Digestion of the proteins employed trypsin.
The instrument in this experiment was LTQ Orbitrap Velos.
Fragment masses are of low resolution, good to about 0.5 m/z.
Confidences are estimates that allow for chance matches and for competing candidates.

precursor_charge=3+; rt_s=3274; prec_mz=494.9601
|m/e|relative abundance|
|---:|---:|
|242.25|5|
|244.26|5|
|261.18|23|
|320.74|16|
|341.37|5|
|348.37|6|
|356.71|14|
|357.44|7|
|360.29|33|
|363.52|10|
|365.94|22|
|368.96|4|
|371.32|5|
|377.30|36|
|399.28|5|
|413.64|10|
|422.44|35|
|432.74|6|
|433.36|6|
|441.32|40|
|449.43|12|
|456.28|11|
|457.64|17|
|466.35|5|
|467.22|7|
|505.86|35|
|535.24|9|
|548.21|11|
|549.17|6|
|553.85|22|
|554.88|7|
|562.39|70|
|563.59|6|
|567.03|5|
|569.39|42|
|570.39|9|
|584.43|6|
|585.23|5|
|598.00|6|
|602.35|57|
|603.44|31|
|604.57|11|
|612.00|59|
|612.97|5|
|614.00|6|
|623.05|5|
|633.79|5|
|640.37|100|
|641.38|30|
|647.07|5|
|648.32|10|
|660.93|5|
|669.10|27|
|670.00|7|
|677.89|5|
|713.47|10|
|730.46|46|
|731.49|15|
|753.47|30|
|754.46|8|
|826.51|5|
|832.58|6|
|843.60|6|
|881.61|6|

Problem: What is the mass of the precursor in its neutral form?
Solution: 1481.858 Da; that is (m/z − 1.00728) times 3.

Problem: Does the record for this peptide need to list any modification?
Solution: Negative.

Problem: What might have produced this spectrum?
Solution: KGNVGLALQELVNK
Posterior probability: 99%

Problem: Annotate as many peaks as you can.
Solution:
  640.37 b7+
  562.39 b11++
  612.00 b12++
  602.35 y5+
  730.46 y6+
  569.39 b6+
  441.32 b9++
  377.30 b8++
  422.44 y7++
  505.86 b10++
  360.29 y3+
  641.38 b7+ 13C
  753.47 b8+
  669.10 b13++ or y13-H2O++
  261.18 y2+
  365.94 y6++
  457.64 y8++
  320.74 b7++
  731.49 y6+ 13C
  456.28 b5+
  713.47 y6-NH3+
  570.39 b6+ 13C
  754.46 b8+ 13C
  843.60 y7+
  881.61 b9+
  677.89 y13++
  399.28 b4+
  826.51 y7-NH3+

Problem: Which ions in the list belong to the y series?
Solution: y2, y3, y5, y6, y7, y8 and y13.

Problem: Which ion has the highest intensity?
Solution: m/z 640.37 is due to b7+, that is, the first 7 residues (KGNVGLA), charge 1+.

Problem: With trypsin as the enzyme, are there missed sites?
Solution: Missed after K1; count 1.